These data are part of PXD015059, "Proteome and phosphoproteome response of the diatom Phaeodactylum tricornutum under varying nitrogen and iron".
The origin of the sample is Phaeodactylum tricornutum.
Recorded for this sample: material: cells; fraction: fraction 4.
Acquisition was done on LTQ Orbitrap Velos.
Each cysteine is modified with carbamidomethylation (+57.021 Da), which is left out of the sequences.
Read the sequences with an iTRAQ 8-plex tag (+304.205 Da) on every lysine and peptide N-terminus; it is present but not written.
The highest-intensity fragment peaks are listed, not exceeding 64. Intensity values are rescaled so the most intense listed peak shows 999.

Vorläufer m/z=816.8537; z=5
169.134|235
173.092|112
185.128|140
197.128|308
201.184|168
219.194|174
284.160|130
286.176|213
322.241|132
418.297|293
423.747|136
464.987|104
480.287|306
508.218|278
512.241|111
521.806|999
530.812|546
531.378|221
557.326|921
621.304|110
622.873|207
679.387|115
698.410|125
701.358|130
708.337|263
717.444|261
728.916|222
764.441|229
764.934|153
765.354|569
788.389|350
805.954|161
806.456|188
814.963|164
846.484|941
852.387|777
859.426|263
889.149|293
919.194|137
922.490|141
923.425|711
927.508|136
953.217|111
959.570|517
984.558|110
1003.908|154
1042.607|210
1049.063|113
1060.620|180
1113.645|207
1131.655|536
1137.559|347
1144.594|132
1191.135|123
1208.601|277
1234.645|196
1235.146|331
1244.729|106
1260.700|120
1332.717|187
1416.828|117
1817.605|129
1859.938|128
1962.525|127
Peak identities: 508.218 is y4 | 621.304 is y5 +I | 708.337 is y6 +S | 765.354 is y7 +G | 852.387 is y8 +S | 923.425 is y9 +A | 1137.559 is y11 +TI | 1208.601 is y12 +A | 927.508 is y15²⁺ +KNV | 1191.135 is y20²⁺ | 1234.645 is y21²⁺ +S | 1332.717 is y23²⁺ +PV | 922.490 is y24³⁺ +T | 418.297 is b1 +I | 531.378 is b2 +I | 717.444 is b4 +AD | 846.484 is b5 +E | 959.570 is b6 +I | 1060.620 is b7 +T | 1131.655 is b8 +A | 1244.729 is b9 +I | 1416.828 is b11 +AT | 701.358 is y7-CH4SO | 788.389 is y8-CH4SO | 859.426 is y9-CH4SO | 1144.594 is y12-CH4SO | 1042.607 is b7-H2O | 1113.645 is b8-H2O | 169.134 is int PV-CO | 173.092 is int TA | 185.128 is int IA | 197.128 is int PV | 284.160 is int PVS | 286.176 is int ITA | 1235.146 is y21²⁺ M+1
Sequence: IIADEITAIATPVSGIEDLKNVATIASGSIEM[Oxidation]GR [firm, 99%]
Precursor error: +0.9 ppm
Bonds covered: 21 of 33
Observed mass: 4079.232 Da
Order not fixed by the main ion series: A3-D4, P12-V13, G15-L19, K20-V22, T24-I25, E31-R34